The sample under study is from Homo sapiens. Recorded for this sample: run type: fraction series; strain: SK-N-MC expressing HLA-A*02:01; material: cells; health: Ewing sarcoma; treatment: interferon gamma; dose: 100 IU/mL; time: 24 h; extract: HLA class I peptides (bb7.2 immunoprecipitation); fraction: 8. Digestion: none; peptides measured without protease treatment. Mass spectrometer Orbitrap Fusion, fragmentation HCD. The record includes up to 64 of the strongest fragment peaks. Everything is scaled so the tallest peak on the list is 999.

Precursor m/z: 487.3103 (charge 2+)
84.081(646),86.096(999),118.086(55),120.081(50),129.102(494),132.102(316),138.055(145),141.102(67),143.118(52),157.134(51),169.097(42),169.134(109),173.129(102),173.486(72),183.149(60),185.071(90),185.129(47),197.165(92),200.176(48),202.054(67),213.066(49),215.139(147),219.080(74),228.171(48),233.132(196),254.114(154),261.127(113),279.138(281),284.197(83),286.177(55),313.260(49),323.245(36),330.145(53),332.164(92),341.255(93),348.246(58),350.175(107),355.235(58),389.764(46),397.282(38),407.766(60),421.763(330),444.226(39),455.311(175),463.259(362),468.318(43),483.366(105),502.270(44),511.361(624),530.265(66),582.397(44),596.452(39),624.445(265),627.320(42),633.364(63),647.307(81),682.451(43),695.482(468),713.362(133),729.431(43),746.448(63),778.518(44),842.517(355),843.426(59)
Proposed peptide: KVLGILAM(ox)I (99%)
Mods: oxidation on M8
Formula: C45H84N10O11S
Calculated mass: 972.6042 Da
Mass error: +1.9 ppm
Share of listed intensity explained: 71%
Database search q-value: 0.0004
Protein match: Inorganic pyrophosphatase (PPA1, Q15181)
Location: 139-147
Fragment ions: 84.081 -> Imm-K-NH3; 86.096 -> Imm-L/I; 132.102 -> y1; 157.134 -> internal LA-CO; 185.129 -> internal LA; 200.176 -> a2; 215.139 -> y2-CH4SO; 219.080 -> internal AM(ox); 228.171 -> b2; 261.127 -> y2-H2O; 279.138 -> y2; 284.197 -> internal LGI; 286.177 -> y3-CH4SO; 313.260 -> a3; 323.245 -> b3-H2O; 332.164 -> y3-H2O; 341.255 -> b3; 348.246 -> b7^2+; 350.175 -> y3; 355.235 -> internal GILA; 397.282 -> internal LGIL; 421.763 -> b8^2+; 455.311 -> precursor-CH4SO^2+; 463.259 -> y4; 483.366 -> a5; 511.361 -> b5; 596.452 -> a6; 624.445 -> b6; 633.364 -> y6; 682.451 -> y7-CH4SO; 695.482 -> b7; 746.448 -> y7; 778.518 -> b8-CH4SO; 842.517 -> b8